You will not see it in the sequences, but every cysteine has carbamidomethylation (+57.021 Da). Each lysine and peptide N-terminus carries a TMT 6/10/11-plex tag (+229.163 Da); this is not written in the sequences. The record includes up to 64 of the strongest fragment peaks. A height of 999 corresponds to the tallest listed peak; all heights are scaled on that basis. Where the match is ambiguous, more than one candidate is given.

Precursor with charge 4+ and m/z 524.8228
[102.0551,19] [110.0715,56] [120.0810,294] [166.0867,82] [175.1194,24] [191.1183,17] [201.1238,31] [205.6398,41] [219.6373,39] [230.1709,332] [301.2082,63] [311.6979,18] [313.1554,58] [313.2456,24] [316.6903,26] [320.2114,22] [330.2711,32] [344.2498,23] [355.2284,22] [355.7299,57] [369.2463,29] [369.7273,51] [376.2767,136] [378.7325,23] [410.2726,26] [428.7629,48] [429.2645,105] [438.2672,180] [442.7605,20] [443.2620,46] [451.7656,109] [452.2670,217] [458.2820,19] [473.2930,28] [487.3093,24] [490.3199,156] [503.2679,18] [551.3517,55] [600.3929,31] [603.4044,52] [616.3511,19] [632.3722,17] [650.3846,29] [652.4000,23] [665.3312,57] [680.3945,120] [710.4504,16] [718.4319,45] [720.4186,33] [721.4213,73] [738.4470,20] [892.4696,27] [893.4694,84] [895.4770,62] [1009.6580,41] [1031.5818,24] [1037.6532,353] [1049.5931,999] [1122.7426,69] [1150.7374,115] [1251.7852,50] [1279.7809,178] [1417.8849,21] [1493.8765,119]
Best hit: AHLEKLEVDLNK
Estimated probability: 99%
Alternative assignments: none in contention
PTMs: only the fixed ones
Formula: C86[13C]12H165N20[15N]3O26
Monoisotopic mass: 2095.2610 Da
Error: +0.5 ppm
Share of listed intensity explained: 44%
Source protein: Golgin subfamily A member 4 (GOLGA4, Q13439)
Position in protein: 1134-1145
Observed mass: 2095.262 Da
Residues whose order the peaks leave open: none
Fragment matches: imm(E) (102.06), imm(H) (110.07), b2++ (219.64), tag ion (230.17), b1+ (301.21), y1+ (376.28), a2+ (410.27), b2+ (438.27), y2-NH3+ (473.29), y2+ (490.32), b3+ (551.35), LEK internal (600.39), y3+ (603.40), a4+ (652.40), b4+ (680.39), y4+ (718.43), a5+ (1009.66), b5+ (1037.65), a6+ (1122.74), b6+ (1150.74), a7+ (1251.79), b7+ (1279.78), b9+ (1493.88)

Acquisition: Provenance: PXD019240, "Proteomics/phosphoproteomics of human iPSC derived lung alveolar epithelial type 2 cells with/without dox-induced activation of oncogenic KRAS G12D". In terms of species, the sample is from Homo sapiens. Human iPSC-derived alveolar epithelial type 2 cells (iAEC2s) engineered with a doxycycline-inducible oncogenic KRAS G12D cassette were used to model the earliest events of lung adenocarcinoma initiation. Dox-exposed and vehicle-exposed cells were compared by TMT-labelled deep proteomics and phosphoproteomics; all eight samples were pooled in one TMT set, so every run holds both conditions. Recorded for this sample: strain: iPSC line with NKX2-1 GFP and SFTPC tdTomato reporters; material: iPSC-derived alveolar epithelial type 2 cells; genotype: doxycycline-inducible KRAS G12D in AAVS1; extract: whole proteome; tmt mix: doxycycline vs vehicle. Enzyme: trypsin. The instrument used was Q Exactive HF-X. These are deconvoluted peaks, so an ion of higher charge, the precursor included, can appear at its 1+ m/z.